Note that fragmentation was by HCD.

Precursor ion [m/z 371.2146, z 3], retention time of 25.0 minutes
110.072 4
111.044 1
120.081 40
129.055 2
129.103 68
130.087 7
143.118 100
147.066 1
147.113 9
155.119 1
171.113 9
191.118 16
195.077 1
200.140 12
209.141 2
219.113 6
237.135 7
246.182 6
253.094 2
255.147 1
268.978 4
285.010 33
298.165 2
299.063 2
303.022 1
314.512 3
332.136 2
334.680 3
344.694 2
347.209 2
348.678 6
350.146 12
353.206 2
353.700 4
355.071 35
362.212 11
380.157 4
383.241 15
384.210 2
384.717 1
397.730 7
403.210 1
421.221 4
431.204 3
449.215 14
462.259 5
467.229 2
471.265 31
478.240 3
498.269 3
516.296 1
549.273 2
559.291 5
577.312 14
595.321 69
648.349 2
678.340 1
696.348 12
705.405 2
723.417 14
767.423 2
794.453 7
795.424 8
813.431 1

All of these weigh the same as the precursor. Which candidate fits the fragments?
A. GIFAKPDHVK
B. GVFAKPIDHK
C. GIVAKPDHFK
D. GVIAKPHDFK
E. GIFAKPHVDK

(A)
Tally of matched b and y ions: 12 for A, 1 for B, 3 for C, 1 for D and 10 for E.

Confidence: 0.99
Matched peaks: y1 (147.113) | y2 (246.182) | y3 (383.241) | y4 (498.269) | y5 (595.321) | y5^2 (298.165) | y6 (723.417) | y6^2 (362.212) | y7 (794.453) | y7^2 (397.730) | y8^2 (471.265) | y8^3 (314.512) | b2 (171.113) | y1-H2O (129.103) | y1-NH3 (130.087) | y5-H2O (577.312) | y6-H2O (705.405) | y6-H2O^2 (353.206) | y6-NH3^2 (353.700) | y8-H2O^2 (462.259) | a2 (143.118) | internal-FA-CO (191.118) | internal-AK (200.140) | internal-HV-CO (209.141) | internal-FA (219.113) | internal-HV (237.135) | internal-DH (253.094) | internal-FAK (347.209) | internal-PDH (350.146) | internal-PDHV (449.215) | internal-KPDH (478.240) | imm H (110.072) | imm F (120.081)